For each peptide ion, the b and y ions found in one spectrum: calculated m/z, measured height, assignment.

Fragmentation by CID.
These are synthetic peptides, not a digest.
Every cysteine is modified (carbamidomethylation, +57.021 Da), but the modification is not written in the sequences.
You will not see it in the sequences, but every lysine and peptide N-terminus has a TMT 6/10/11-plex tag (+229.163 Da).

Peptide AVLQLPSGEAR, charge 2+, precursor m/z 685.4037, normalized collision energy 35
    246.1561  40 (y2)
    301.2073  39 (b1)
    375.1987  1 (y3)
    400.2757  49 (b2)
    432.2201  3 (y4)
    485.7694  5 (y9^2)
    513.3598  38 (b3)
    519.2521  4 (y5)
    616.3049  73 (y6)
    641.4184  84 (b4)
    729.3890  40 (y7)
    754.5024  100 (b5)
    851.5552  2 (b6)
    857.4476  32 (y8)
    938.5872  7 (b7)
    970.5316  59 (y9)
    995.6087  4 (b8)
    1069.6000  36 (y10)
    1124.6512  54 (b9)
    1195.6884  12 (b10)

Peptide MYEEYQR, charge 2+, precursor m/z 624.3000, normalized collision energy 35
    175.1190  2 (y1)
    303.1775  2 (y2)
    361.2107  20 (b1)
    362.6667  3 (y5^2)
    466.2408  54 (y3)
    524.2740  18 (b2)
    595.2834  37 (y4)
    653.3166  53 (b3)
    724.3260  10 (y5)
    782.3592  100 (b4)
    887.3893  32 (y6)
    945.4225  33 (b5)
    1073.4811  29 (b6)

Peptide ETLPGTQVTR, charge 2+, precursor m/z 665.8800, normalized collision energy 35
    276.1666  2 (y2)
    331.1850  14 (y6^2)
    359.2128  27 (b1)
    375.2350  3 (y3)
    460.2605  39 (b2)
    486.7773  3 (y9^2)
    503.2936  4 (y4)
    573.3445  83 (b3)
    604.3413  8 (y5)
    661.3628  3 (y6)
    670.3973  2 (b4)
    727.4188  8 (b5)
    758.4155  100 (y7)
    828.4664  10 (b6)
    871.4996  22 (y8)
    956.5250  20 (b7)
    972.5472  44 (y9)
    1055.5934  13 (b8)
    1156.6411  11 (b9)

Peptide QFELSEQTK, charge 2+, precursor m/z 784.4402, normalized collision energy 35
    358.2288  53 (b1)
    376.2757  34 (y1)
    477.3234  42 (y2)
    505.2972  26 (b2)
    605.3820  54 (y3)
    634.3398  100 (b3)
    734.4246  27 (y4)
    747.4238  58 (b4)
    821.4566  80 (y5)
    834.4559  28 (b5)
    934.5406  90 (y6)
    963.4985  49 (b6)
    1063.5833  52 (y7)
    1091.5570  36 (b7)
    1192.6047  26 (b8)
    1210.6517  97 (y8)

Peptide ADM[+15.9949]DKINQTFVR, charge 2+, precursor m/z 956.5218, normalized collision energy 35
    301.2073  2 (b1)
    416.2343  30 (b2)
    421.2558  4 (y3)
    522.3035  6 (y4)
    563.2697  2 (b3)
    617.8771  88 (y8^2)
    631.8444  1 (b7^2)
    650.3621  6 (y5)
    675.3906  3 (y9^2)
    678.2966  49 (b4)
    695.8737  1 (b8^2)
    746.3975  3 (b9^2)
    748.9083  75 (y10^2)
    764.4050  12 (y6)
    806.4218  8 (y11^2)
    819.9317  5 (b10^2)
    869.4659  12 (b11^2)
    877.4890  20 (y7)
    1035.5544  3 (b5)
    1148.6385  6 (b6)
    1234.7469  100 (y8)
    1262.6815  5 (b7)
    1349.7739  4 (y9)
    1390.7401  6 (b8)
    1491.7877  1 (b9)
    1496.8093  18 (y10)
    1611.8362  3 (y11)
    1737.9246  12 (b11)

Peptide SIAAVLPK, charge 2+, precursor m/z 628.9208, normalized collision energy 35
    317.2022  13 (b1)
    376.2757  13 (y1)
    430.2863  16 (b2)
    473.3285  100 (y2)
    501.3234  23 (b3)
    572.3605  45 (b4)
    586.4125  27 (y3)
    671.4290  50 (b5)
    685.4810  15 (y4)
    756.5181  18 (y5)
    784.5130  50 (b6)
    827.5552  19 (y6)
    940.6393  6 (y7)

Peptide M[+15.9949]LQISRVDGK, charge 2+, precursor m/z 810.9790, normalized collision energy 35
    376.2757  2 (y1)
    377.2056  2 (b1)
    402.2505  1 (y5^2)
    433.2972  100 (y2)
    487.7864  1 (b6^2)
    490.2897  1 (b2)
    548.3242  4 (y3)
    594.8340  21 (b8^2)
    618.3483  3 (b3)
    623.3448  5 (b9^2)
    647.3926  4 (y4)
    731.4323  4 (b4)
    803.4937  3 (y5)
    890.5257  5 (y6)
    974.5654  3 (b6)
    1003.6097  4 (y7)
    1073.6339  2 (b7)
    1131.6683  3 (y8)
    1188.6608  61 (b8)
    1244.7524  5 (y9)
    1245.6823  3 (b9)

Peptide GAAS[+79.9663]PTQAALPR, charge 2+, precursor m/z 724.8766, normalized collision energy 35
    272.1717  12 (y2)
    287.1917  3 (b1)
    328.1979  1 (y6^2)
    358.2288  7 (b2)
    385.2558  8 (y3)
    427.2481  1 (y8^2)
    429.2659  7 (b3)
    456.2929  8 (y4)
    527.3300  18 (y5)
    546.2659  4 (y10^2)
    581.7844  3 (y11^2)
    596.2643  9 (b4)
    655.3886  7 (y6)
    693.3170  66 (b5)
    756.4363  2 (y7)
    794.3647  3 (b6)
    853.4890  100 (y8)
    922.4233  8 (b7)
    993.4604  7 (b8)
    1020.4874  3 (y9)
    1064.4976  8 (b9)
    1091.5245  2 (y10)
    1177.5815  15 (b10)
    1274.6343  5 (b11)

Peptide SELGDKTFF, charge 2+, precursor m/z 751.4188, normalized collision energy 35
    317.2022  6 (b1)
    414.2024  3 (y3)
    446.2448  22 (b2)
    528.8000  2 (y7^2)
    544.8212  21 (b6^2)
    559.3289  12 (b3)
    593.3213  1 (y8^2)
    595.3451  27 (b7^2)
    616.3503  6 (b4)
    668.8793  100 (b8^2)
    731.3773  90 (b5)
    771.4603  76 (y4)
    886.4872  5 (y5)
    943.5087  18 (y6)
    1056.5928  17 (y7)
    1185.6353  5 (y8)

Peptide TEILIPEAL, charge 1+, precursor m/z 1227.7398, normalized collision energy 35
    460.2605  14 (b2)
    573.3445  24 (b3)
    686.4286  66 (b4)
    799.5127  100 (b5)
    1025.6080  8 (b7)
    1096.6451  11 (b8)

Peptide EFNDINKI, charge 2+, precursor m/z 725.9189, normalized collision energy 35
    359.2128  25 (b1)
    473.2820  1 (y6^2)
    489.3598  14 (y2)
    506.2812  13 (b2)
    546.8162  2 (y7^2)
    603.4027  33 (y3)
    620.3242  20 (b3)
    660.3716  93 (b7^2)
    716.4868  87 (y4)
    735.3511  100 (b4)
    831.5137  12 (y5)
    848.4351  14 (b5)
    945.5566  18 (y6)
    962.4781  12 (b6)
    1092.6251  29 (y7)

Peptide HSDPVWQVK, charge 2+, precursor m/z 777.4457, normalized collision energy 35
    367.2291  7 (b1)
    376.2757  12 (y1)
    454.2611  4 (b2)
    475.3441  6 (y2)
    476.2479  1 (b6^2)
    540.2772  1 (b7^2)
    550.8187  1 (y7^2)
    569.2881  100 (b3)
    603.4027  8 (y3)
    765.4092  5 (b5)
    789.4821  7 (y4)
    888.5505  1 (y5)
    951.4886  5 (b6)
    985.6032  97 (y6)
    1079.5471  7 (b7)
    1100.6301  5 (y7)
    1178.6156  8 (b8)
    1187.6622  8 (y8)